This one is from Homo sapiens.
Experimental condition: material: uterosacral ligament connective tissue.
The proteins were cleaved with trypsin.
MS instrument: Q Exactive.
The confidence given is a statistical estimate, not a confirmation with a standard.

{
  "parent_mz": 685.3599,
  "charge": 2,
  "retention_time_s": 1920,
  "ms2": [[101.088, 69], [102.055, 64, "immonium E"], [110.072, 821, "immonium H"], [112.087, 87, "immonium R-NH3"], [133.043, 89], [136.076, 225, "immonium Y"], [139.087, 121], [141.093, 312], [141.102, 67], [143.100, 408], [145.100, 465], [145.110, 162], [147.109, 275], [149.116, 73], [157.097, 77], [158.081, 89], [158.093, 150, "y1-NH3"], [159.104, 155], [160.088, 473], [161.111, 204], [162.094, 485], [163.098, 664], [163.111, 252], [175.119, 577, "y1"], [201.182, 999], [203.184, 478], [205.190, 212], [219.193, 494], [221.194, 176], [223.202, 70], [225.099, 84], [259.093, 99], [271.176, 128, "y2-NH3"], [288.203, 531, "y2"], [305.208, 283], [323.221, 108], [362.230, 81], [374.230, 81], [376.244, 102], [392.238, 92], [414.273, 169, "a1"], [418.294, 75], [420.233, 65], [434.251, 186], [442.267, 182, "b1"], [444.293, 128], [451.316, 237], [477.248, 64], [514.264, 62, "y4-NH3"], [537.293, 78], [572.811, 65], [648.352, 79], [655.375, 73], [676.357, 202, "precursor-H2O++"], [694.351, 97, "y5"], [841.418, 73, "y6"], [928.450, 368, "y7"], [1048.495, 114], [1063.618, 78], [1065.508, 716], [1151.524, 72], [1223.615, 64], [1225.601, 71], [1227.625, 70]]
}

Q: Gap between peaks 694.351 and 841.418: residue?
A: They sit 147.067 apart, and that matches phenylalanine (F) (residue mass 147.068).

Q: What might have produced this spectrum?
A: [iTRAQ8plex]-HSFYNELR, 99%

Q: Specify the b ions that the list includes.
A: b1.